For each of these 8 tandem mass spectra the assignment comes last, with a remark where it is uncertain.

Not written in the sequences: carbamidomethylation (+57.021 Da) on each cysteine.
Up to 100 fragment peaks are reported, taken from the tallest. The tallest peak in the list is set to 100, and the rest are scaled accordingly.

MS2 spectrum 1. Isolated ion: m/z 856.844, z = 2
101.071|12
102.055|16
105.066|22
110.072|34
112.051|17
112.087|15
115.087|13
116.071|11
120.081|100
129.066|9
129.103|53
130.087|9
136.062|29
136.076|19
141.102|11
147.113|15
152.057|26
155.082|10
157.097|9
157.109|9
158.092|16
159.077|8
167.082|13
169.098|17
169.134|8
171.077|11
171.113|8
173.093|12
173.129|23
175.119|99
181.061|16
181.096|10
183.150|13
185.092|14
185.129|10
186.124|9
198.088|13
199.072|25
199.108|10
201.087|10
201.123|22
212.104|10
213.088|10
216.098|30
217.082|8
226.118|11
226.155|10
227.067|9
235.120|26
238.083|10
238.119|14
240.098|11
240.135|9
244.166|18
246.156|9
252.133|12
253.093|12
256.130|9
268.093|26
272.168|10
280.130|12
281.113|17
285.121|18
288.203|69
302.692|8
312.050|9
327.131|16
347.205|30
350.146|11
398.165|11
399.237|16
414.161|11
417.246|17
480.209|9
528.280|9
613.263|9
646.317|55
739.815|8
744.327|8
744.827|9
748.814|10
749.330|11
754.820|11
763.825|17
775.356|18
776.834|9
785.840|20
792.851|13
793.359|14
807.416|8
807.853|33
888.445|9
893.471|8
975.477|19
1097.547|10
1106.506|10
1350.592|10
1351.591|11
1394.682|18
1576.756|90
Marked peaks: 175.119 is y1; 288.203 is y2; 417.246 is y3; 159.077 is b2; 256.130 is b3; 157.109 is y1-H2O; 158.092 is y1-NH3; 399.237 is y3-H2O; 528.280 is y4-H2O; 238.119 is b3-H2O; 807.853 is parent-H3PO4++; 102.055 is immonium E; 112.087 is immonium R-NH3; 136.076 is immonium Y
Peptide: ASPAET[Phospho]S[Phospho]VTYEELR
ID confidence: 50%
Other possibilities: ASPAET[Phospho]SVT[Phospho]YEELR - 20%; ASPAETS[Phospho]VT[Phospho]YEELR - 10%; something unlisted - 20%
Too few site-determining ions to place the modification firmly.

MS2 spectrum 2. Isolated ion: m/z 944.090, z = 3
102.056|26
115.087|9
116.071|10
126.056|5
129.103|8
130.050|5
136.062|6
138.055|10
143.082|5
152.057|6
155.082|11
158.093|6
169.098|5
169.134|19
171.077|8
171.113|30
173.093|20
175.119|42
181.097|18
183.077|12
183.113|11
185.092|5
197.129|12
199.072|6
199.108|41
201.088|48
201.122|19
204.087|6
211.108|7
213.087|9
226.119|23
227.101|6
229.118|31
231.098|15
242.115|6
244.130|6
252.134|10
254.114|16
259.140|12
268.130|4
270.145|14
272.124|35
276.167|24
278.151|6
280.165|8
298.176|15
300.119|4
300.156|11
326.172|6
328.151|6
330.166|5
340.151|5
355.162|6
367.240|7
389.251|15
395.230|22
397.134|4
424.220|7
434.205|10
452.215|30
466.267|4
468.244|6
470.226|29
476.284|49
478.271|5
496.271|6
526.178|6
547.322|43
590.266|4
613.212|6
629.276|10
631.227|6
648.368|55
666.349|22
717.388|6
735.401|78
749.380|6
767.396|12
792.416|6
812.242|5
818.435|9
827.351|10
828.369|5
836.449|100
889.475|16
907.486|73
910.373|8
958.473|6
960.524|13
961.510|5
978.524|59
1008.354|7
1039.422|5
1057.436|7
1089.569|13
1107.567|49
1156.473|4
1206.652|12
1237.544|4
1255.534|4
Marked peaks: 175.119 is y1; 276.167 is y2; 389.251 is y3; 476.284 is y4; 547.322 is y5; 648.368 is y6; 735.401 is y7; 836.449 is y8; 907.486 is y9; 978.524 is y10; 1107.567 is y11; 201.088 is b2; 272.124 is b3; 470.226 is b5; 666.349 is b7; 767.396 is b8; 158.093 is y1-NH3; 259.140 is y2-NH3; 717.388 is y7-H2O; 818.435 is y8-H2O; 889.475 is y9-H2O; 183.077 is b2-H2O; 254.114 is b3-H2O; 452.215 is b5-H2O; 749.380 is b8-H2O; 102.056 is a1; 173.093 is a2; 244.130 is a3; 115.087 is int(AA-CO); 143.082 is int(AA); 169.098 is int(AP); 169.134 is int(PV-CO); 171.113 is int(PT-CO); 181.097 is int(PT-H2O); 183.113 is int(VT-H2O); 197.129 is int(PV); 199.108 is int(PT); 201.122 is int(VT); 211.108 is int(EV-H2O); 213.087 is int(ET-H2O); 229.118 is int(EV); 231.098 is int(ET); 252.134 is int(APT-H2O); 270.145 is int(APT); 280.165 is int(TPV-H2O); 298.176 is int(TPV); 300.156 is int(VEA); 330.166 is int(TEV); 395.230 is int(PTPV); 629.276 is int(PVTSED)
Peptide: EAAPTPVTSEDS[Phospho]ETEVEAATSTASLTR
ID confidence: 40%
Other possibilities: EAAPTPVTS[Phospho]EDSETEVEAATSTASLTR - 30%; EAAPTPVTSEDSET[Phospho]EVEAATSTASLTR - 20%
Too few site-determining ions to place the modification firmly.

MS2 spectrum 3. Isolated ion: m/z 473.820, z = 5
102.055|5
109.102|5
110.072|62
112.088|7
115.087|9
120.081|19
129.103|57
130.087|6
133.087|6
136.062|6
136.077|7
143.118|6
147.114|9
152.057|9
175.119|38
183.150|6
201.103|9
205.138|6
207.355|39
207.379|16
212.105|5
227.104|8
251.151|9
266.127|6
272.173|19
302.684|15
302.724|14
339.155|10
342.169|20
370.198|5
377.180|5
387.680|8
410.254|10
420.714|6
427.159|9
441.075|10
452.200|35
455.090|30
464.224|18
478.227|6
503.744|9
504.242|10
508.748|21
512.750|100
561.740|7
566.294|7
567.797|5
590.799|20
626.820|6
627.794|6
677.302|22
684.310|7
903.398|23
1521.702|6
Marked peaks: 175.119 is y1; 478.227 is y4; 561.740 is y9++; 251.151 is b2; 677.302 is b6; 339.155 is b6++; 387.680 is b7++; 903.398 is b8; 452.200 is b8++; 508.748 is b9++; 684.310 is y6-H3PO4; 464.224 is y8-H3PO4++; 512.750 is y9-H3PO4++; 590.799 is y11-H3PO4++; 370.198 is b3-H2O; 227.104 is int(PE); 427.159 is int(HSSD); 102.055 is immonium E; 110.072 is immonium H; 112.088 is immonium R-NH3
Peptide: HLHSSDPELAGVPSRHS[Phospho]SSER
ID confidence: 65%
Other possibilities: HLHSSDPELAGVPS[Phospho]RHSSSER - 30%
Too few site-determining ions to place the modification firmly.

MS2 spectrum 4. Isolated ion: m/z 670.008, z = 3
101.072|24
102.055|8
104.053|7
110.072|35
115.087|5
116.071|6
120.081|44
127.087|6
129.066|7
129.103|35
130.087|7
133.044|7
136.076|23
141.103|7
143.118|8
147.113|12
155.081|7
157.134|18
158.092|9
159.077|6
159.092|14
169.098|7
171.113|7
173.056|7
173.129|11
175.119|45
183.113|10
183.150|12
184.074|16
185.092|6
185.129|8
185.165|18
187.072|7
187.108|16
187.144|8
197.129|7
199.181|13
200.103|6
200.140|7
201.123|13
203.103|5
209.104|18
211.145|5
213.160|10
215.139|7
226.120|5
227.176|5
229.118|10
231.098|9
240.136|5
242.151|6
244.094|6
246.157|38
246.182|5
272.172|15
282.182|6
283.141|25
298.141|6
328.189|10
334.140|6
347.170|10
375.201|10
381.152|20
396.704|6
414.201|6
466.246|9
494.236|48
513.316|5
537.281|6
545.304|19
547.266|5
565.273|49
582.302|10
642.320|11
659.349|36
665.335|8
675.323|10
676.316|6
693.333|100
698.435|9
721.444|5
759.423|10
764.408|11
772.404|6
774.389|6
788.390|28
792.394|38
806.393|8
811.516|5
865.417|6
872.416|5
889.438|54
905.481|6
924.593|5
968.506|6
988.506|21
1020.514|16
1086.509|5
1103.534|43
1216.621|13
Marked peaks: 175.119 is y1; 246.157 is y2; 375.201 is y3; 545.304 is y5; 659.349 is y6; 788.390 is y7; 889.438 is y8; 988.506 is y9; 1103.534 is y10; 1216.621 is y11; 209.104 is b2; 381.152 is b4; 494.236 is b5; 565.273 is b6; 283.141 is b6++; 693.333 is b7; 347.170 is b7++; 792.394 is b8; 396.704 is b8++; 905.481 is b9; 1020.514 is b10; 158.092 is y1-NH3; 642.320 is y6-NH3; 872.416 is y8-NH3; 1086.509 is y10-NH3; 547.266 is b6-H2O; 675.323 is b7-H2O; 774.389 is b8-H2O; 537.281 is a6; 665.335 is a7; 764.408 is a8; 129.066 is int(AG); 143.118 is int(GL-CO); 157.134 is int(LA-CO); 171.113 is int(GL); 173.056 is int(GD); 173.129 is int(VT-CO); 183.113 is int(VT-H2O); 185.129 is int(LA); 185.165 is int(VI-CO); 200.103 is int(AQ); 201.123 is int(VT); 203.103 is int(TE-CO); 213.160 is int(VI); 229.118 is int(DL); 231.098 is int(TE); 244.094 is int(EN); 328.189 is int(VID); 414.201 is int(ENGL); 101.072 is immonium Q; 102.055 is immonium E; 110.072 is immonium H
Peptide: HAGDLAQVIDVTENGLEAR
ID confidence: 99%
Other possibilities: n/a
Monoisotopic mass: 2007.0021 Da; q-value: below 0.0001; Order taken from the database: H1-A2, G3-D4, G15-L16

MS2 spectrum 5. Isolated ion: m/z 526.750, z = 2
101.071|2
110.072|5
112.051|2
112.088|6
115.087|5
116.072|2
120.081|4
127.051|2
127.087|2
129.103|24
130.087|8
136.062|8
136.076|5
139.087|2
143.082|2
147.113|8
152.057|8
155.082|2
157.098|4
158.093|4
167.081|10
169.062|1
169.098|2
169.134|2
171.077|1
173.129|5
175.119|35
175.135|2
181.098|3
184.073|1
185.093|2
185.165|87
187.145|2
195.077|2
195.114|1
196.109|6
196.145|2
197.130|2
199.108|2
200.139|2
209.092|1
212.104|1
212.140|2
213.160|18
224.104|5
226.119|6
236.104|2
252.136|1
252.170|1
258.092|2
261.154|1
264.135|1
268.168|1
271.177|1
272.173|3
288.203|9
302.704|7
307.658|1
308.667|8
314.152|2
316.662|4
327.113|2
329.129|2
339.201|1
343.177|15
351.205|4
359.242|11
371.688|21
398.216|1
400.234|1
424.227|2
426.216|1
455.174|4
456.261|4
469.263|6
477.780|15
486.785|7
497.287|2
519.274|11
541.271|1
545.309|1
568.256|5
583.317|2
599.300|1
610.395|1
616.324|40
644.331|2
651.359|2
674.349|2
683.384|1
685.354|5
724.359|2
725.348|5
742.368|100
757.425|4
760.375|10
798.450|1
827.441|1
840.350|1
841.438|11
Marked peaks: 175.119 is y1; 288.203 is y2; 359.242 is y3; 519.274 is y4; 616.324 is y5; 308.667 is y5++; 840.350 is y7; 213.160 is b2; 158.093 is y1-NH3; 271.177 is y2-NH3; 599.300 is y5-NH3; 685.354 is y6-H3PO4; 343.177 is y6-H3PO4++; 742.368 is y7-H3PO4; 371.688 is y7-H3PO4++; 841.438 is y8-H3PO4; 252.170 is b3-H2O; 339.201 is b4-H3PO4; 185.165 is a2; 129.103 is int(VG-CO); 157.098 is int(VG); 258.092 is int(PC); 329.129 is int(PCA); 112.088 is immonium R-NH3
Peptide: LVGS[Phospho]PCAIR
ID confidence: 99%
Other possibilities: n/a
Monoisotopic mass: 1051.4886 Da; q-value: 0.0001; Order taken from the database: L1-V2, G3-S4

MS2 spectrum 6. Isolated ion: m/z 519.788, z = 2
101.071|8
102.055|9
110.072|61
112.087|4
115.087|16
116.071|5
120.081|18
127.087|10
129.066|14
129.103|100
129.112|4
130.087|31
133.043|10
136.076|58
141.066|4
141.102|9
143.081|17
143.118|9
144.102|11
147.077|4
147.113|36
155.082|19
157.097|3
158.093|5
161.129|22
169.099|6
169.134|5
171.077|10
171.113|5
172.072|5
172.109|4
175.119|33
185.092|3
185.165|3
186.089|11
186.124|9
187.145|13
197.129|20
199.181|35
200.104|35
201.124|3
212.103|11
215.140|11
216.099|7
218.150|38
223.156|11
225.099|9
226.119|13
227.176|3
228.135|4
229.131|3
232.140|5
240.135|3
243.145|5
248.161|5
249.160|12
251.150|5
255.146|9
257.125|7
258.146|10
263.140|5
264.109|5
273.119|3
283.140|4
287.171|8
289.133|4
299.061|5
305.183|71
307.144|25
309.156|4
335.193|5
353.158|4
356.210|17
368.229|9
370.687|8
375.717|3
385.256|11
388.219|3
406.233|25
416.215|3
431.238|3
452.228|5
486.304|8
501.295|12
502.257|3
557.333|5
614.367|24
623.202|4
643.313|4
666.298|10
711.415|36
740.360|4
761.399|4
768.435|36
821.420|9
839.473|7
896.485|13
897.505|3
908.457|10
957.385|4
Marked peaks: 175.119 is y1; 385.256 is y3; 486.304 is y4; 557.333 is y5; 614.367 is y6; 711.415 is y7; 356.210 is y7++; 768.435 is y8; 839.473 is y9; 896.485 is y10; 143.081 is b2; 200.104 is b3; 158.093 is y1-NH3; 368.229 is y3-NH3; 375.717 is y8-H2O++; 115.087 is a2; 172.109 is a3; 186.089 is int(GAG); 212.103 is int(GPG); 226.119 is int(AGP); 257.125 is int(AGAG); 283.140 is int(GAGP); 112.087 is immonium R-NH3; 129.112 is immonium R
Peptide: AAGAGPGATPLR
ID confidence: 99%
Other possibilities: n/a
Monoisotopic mass: 1037.5618 Da; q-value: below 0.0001; Order taken from the database: P10-L11

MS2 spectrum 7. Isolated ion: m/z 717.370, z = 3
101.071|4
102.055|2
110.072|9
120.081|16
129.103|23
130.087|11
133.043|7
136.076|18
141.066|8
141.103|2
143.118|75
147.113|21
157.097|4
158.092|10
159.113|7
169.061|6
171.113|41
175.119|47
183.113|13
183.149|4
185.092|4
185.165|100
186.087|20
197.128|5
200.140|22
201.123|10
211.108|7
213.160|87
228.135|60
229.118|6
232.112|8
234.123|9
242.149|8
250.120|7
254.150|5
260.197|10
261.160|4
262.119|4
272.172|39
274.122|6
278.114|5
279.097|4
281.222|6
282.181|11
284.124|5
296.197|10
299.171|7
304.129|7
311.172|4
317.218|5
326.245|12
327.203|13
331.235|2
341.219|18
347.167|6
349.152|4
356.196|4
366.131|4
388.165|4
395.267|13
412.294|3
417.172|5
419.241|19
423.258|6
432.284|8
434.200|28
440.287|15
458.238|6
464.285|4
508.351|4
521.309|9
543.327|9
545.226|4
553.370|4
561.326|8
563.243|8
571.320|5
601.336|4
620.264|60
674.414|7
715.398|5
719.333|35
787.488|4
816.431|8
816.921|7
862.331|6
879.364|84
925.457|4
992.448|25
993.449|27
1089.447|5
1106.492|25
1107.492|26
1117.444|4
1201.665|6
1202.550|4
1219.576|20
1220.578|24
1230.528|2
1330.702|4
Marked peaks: 147.113 is y1; 260.197 is y2; 331.235 is y3; 432.284 is y4; 561.326 is y5; 674.414 is y6; 787.488 is y7; 1201.665 is y11; 601.336 is y11++; 1330.702 is y12; 715.398 is y13++; 816.431 is y15++; 171.113 is b2; 242.149 is b3; 356.196 is b4; 129.103 is y1-H2O; 130.087 is y1-NH3; 143.118 is a2; 102.055 is immonium E; 136.076 is immonium Y
Peptide: AVANYDSVENGDKIIETAIK
ID confidence: 99%
Other possibilities: n/a
Monoisotopic mass: 2149.0903 Da; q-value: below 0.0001; Order taken from the database: A1-V2, D6-S7, N10-K13

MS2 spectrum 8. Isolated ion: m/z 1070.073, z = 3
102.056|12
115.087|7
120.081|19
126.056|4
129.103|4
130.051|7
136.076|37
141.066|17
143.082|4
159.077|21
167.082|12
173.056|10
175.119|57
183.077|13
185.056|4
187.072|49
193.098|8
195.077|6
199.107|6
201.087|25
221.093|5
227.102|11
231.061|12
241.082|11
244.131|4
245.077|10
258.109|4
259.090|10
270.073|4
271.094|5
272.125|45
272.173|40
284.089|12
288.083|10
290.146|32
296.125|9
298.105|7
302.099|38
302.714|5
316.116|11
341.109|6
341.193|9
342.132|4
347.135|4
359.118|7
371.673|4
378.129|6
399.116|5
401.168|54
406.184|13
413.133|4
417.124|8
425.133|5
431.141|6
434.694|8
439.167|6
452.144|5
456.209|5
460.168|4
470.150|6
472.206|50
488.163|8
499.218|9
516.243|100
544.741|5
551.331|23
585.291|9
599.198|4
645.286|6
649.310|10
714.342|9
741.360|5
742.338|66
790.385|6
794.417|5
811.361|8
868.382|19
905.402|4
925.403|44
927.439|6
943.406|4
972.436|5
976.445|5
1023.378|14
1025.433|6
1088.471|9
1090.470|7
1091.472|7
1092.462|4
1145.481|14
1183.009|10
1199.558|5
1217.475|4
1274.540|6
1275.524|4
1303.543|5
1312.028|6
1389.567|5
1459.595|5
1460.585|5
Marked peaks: 175.119 is y1; 290.146 is y2; 516.243 is y4; 645.286 is y5; 742.338 is y6; 371.673 is y6++; 1023.378 is y9; 187.072 is b2; 302.099 is b3; 359.118 is b4; 488.163 is b5; 1459.595 is b13; 499.218 is y4-NH3; 811.361 is y7-H3PO4; 406.184 is y7-H3PO4++; 868.382 is y8-H3PO4; 434.694 is y8-H3PO4++; 925.403 is y9-H3PO4; 1088.471 is y10-H3PO4; 544.741 is y10-H3PO4++; 1145.481 is y11-H3PO4; 1274.540 is y12-H3PO4; 1389.567 is y13-H3PO4; 1183.009 is y21-H3PO4++; 284.089 is b3-H2O; 341.109 is b4-H2O; 470.150 is b5-H2O; 599.198 is b6-H2O; 159.077 is a2; 460.168 is a5; 173.056 is int(DG); 193.098 is int(GY-CO); 199.107 is int(PE-CO); 221.093 is int(GY); 227.102 is int(PE); 231.061 is int(DD); 245.077 is int(DE); 288.083 is int(DDG); 298.105 is int(GEE-H2O); 316.116 is int(GEE); 342.132 is int(PED); 378.129 is int(FDD); 417.124 is int(DDGE); 431.141 is int(DGEE); 102.056 is immonium E; 120.081 is immonium F; 136.076 is immonium Y
Peptide: ADDGEEEGEERLEFDDEGYGGS[Phospho]PEPEDR
ID confidence: 99%
Other possibilities: n/a
Monoisotopic mass: 3207.1950 Da; Order taken from the database: A1-D2, E6-E13, F14-Y19, G20-S22, P25-E26

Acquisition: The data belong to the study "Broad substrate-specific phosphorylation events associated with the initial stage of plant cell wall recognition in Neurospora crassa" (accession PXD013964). Sample: Neurospora crassa. Enzyme used for proteolysis: trypsin. Tandem mass spectra were obtained on Q Exactive.